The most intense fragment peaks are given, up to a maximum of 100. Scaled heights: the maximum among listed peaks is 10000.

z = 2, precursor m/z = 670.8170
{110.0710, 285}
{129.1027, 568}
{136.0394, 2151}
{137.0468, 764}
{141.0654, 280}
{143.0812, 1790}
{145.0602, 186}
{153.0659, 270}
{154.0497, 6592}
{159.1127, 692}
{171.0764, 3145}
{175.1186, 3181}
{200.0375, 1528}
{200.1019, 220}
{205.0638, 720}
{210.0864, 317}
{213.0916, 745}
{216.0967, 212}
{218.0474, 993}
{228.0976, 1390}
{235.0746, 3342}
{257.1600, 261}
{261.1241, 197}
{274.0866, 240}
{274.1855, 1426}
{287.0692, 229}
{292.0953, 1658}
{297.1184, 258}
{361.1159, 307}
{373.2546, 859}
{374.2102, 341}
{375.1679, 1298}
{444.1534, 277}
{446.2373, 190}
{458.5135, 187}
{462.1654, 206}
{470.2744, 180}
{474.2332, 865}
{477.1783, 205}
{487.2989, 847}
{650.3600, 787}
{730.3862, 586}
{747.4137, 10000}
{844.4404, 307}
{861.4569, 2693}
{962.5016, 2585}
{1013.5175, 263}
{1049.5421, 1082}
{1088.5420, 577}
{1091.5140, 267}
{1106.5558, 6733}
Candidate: SM[Oxidation]GSTNPYNVVR
Estimated probability: 99%
Alternative assignments: nothing close
Mods: oxidation on M2; Chemical formula: C55H89N17O20S; Intensity explained: 70%; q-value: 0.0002; Source protein: Small ribosomal subunit protein uS5 (rpsE, A0A1I7NCP8); Neutral mass: 1339.619 Da; Order not shown by the fragments: S1-M2
Matched peaks: 145.0602 is GS internal, 171.0764 is b2-CH4SO, 175.1186 is y1, 205.0638 is M[Oxidation]G internal, 216.0967 is TN internal, 228.0976 is b3-CH4SO, 235.0746 is b2, 257.1600 is y2-NH3, 261.1241 is PY internal, 274.0866 is b3-H2O, 274.1855 is y2, 292.0953 is b3, 361.1159 is b4-H2O, 373.2546 is y3, 374.2102 is y6^2, 375.1679 is NPY internal, 462.1654 is b5-H2O, 470.2744 is y4-NH3, 474.2332 is PYNV internal, 487.2989 is y4, 650.3600 is y5, 730.3862 is y6-NH3, 747.4137 is y6, 861.4569 is y7, 962.5016 is y8, 1049.5421 is y9, 1088.5420 is y10-H2O, 1106.5558 is y10

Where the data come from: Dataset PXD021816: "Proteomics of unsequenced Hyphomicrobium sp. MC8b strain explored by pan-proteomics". Organism(s): Hyphomicrobium sp. MC8b. Differential label-free shotgun proteomics of the unsequenced dichloromethane-degrading bacterium Hyphomicrobium sp. MC8b grown with dichloromethane or methanol as sole carbon source (five biological replicates each in the study), searched against a pan-proteome database of 13 Hyphomicrobium genomes. The aim was to identify proteins needed for dichloromethane degradation, notably the DcmA dehalogenase. Experimental condition: strain: MC8b; material: cells; medium: mineral minimal medium; time: exponential phase; genome: PRJEB40967. Proteins were subjected to digestion with trypsin. The measurements were made on Q Exactive HF.